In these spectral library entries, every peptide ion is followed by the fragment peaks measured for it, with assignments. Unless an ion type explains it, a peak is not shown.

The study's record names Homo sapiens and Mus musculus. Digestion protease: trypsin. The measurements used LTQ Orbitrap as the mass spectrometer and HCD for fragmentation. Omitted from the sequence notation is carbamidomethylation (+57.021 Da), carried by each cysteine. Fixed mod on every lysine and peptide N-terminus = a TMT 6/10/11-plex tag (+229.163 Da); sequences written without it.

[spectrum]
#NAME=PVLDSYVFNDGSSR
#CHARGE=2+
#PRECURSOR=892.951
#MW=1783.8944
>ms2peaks
120.0804 15 F immonium
136.0752 12 Y immonium
158.0919 14 y1-NH3
175.1183 26 y1
230.1695 84 tag ion
245.1240 9 y2-NH3
388.1930 11 y4-H2O
389.1767 7 y4-NH3
398.2968 22 a2
406.2036 100 y4
426.2911 26 b2
521.2308 6 y5
539.3760 11 b3
618.2463 7 y6-NH3
654.4023 35 b4
723.4230 6 b5-H2O
741.4349 22 b5
782.3417 6 y7
876.5024 16 a6
886.4859 9 b6-H2O
904.4963 25 b6
1003.5650 16 b7
1113.4949 6 y10-H2O
1131.5029 43 y10
1246.5293 10 y11
1359.6139 10 y12
Certainty: confident, 99%

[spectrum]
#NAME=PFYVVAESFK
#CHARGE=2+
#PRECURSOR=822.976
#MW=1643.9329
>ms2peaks
120.0808 12 F immonium
230.1700 100 tag ion
376.2761 34 y1
446.2973 17 a2
474.2922 25 b2
523.3448 13 y2
609.3605 21 a3
610.3765 18 y3
637.3550 44 b3
736.4231 35 b4
739.4191 12 y4
810.4560 20 y5
835.4861 32 b5
906.5296 12 b6
909.5239 20 y6
1008.5931 11 y7
1035.5706 11 b7
Certainty: confident, 99%

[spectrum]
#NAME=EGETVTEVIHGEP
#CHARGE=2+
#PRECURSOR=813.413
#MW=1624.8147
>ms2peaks
110.0711 100 H immonium
230.1697 99 tag ion
306.1190 34 HGE-H2O internal
324.1297 30 HGE internal
359.2125 15 b1
545.2763 34 b3
646.3232 56 b4
717.3962 14 a5
745.3912 42 b5
828.4277 22 b6-H2O
846.4391 31 b6
847.4415 32 b6 isotope
947.4866 16 a7
957.4704 21 b7-H2O
975.4808 96 b7
1074.5492 39 b8
Certainty: confident, 99%